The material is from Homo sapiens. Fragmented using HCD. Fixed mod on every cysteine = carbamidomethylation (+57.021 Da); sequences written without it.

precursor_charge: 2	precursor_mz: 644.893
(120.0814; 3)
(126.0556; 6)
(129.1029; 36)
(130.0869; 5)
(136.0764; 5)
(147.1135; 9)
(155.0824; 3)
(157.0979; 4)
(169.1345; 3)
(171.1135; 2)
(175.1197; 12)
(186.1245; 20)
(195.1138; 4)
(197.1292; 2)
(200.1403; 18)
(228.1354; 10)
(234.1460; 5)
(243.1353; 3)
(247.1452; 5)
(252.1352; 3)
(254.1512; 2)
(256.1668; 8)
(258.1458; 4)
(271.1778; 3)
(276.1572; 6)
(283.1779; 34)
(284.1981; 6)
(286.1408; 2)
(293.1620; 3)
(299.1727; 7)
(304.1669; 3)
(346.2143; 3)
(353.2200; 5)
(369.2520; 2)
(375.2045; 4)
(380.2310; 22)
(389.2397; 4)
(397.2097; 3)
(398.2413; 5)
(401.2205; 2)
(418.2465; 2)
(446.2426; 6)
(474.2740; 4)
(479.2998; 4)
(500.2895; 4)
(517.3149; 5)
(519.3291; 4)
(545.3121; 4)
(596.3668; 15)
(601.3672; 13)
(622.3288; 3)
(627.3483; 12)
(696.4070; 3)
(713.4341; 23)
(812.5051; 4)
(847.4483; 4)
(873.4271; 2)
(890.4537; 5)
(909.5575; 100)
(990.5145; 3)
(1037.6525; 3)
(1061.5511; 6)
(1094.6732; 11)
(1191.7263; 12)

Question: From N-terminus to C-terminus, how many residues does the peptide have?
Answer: 12 amino acid residues.

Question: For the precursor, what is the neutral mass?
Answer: (m/z − 1.00728) × 2 = 1287.771 Da.

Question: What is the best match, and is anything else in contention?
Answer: PPGKPVPLNITR (0.99)

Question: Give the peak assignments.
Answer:
mz,ion
155.0824,internal PG
169.1345,internal PV-CO
175.1197,y(1)
186.1245,internal GK
195.1138,b(2)
197.1292,internal PV
200.1403,internal LN-CO
228.1354,internal LN
252.1352,b(3)
283.1779,internal PGK
380.2310,b(4)
398.2413,y(7)-NH3++
479.2998,internal PGKPV
519.3291,y(9)++
596.3668,y(11)++
696.4070,y(6)-NH3
713.4341,y(6)
812.5051,y(7)
909.5575,y(8)
1037.6525,y(9)
1094.6732,y(10)
1191.7263,y(11)

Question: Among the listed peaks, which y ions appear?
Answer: y1, y6, y7, y8, y9, y10 and y11.

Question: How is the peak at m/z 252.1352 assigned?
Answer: m/z 252.1352 is labelled b(3), which refers to the first 3 residues (PPG), charge 1+.

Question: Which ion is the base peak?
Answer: At m/z 909.5575: y(8), corresponding to the last 8 residues (PVPLNITR), charge 1+.

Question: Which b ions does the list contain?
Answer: b2, b3 and b4.